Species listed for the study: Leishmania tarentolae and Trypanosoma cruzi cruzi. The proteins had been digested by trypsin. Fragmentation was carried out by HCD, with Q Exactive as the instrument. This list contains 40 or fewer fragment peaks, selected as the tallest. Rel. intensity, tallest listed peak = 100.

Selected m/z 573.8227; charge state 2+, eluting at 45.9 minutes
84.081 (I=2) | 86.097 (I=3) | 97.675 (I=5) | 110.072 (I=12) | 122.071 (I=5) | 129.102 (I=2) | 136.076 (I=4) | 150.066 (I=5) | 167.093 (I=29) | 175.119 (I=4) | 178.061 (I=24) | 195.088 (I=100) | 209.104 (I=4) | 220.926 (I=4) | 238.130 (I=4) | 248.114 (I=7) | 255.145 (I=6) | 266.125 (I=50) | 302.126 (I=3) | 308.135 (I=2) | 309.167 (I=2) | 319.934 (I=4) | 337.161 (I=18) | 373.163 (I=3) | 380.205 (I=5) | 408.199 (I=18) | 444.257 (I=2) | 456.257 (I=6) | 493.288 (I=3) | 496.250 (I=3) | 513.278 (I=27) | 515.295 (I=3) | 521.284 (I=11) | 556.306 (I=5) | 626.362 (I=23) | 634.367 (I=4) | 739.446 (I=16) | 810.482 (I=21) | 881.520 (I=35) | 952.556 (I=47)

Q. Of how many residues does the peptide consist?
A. Its length is 12 residues.

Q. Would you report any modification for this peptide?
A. No, none to report.

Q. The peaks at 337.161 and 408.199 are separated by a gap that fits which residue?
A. Here the gap is 71.038, a match for alanine (A) with its residue mass of 71.037.

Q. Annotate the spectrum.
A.
175.119,y1 +R
456.257,y4 +PSP
513.278,y5 +G
626.362,y6 +L
739.446,y7 +I
810.482,y8 +A
881.520,y9 +A
952.556,y10 +A
195.088,b2 +GH
266.125,b3 +A
337.161,b4 +A
408.199,b5 +A
521.284,b6 +I
634.367,b7 +L
255.145,y2-17
496.250,y5-17
248.114,b3-18
167.093,a2
238.130,a3
309.167,a4
380.205,a5
493.288,a6
209.104,internal HA
86.097,Imm-L/I
110.072,Imm-H

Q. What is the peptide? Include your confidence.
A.
* GHAAAILGPSPR - 99%